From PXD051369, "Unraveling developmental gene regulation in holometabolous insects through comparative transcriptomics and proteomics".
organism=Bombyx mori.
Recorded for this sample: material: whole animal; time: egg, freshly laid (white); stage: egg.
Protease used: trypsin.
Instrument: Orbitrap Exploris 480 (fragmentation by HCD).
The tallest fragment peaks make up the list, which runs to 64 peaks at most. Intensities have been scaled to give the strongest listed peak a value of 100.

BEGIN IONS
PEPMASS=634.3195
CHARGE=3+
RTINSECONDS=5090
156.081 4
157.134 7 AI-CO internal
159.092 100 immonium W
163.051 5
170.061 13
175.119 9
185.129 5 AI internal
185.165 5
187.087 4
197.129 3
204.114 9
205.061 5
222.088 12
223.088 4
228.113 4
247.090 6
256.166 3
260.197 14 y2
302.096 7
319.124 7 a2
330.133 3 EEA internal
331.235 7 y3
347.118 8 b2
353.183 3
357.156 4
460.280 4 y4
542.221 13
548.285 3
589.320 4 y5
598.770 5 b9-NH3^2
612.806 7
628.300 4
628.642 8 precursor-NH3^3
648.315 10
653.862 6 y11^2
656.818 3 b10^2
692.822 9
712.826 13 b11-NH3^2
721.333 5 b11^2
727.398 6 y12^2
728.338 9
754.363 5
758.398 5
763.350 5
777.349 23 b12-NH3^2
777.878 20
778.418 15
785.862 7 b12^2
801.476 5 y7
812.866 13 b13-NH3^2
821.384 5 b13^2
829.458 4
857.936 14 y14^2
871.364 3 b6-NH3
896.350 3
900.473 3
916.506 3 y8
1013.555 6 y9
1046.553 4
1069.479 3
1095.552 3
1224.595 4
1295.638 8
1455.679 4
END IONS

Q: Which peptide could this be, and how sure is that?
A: WC[Carbamidomethyl]TFHRPDLVEEAIK
Assignment confidence: high
Other contenders: nothing close

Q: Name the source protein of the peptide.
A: NADP-dependent oxidoreductase domain-containing protein (A0A8R2ALZ1), residues 82 to 96; it is shared, with other genes numbering 1.

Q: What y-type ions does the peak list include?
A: y2, y3, y4, y5, y7, y8, y9, y11, y12 and y14.

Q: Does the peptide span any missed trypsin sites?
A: It has none.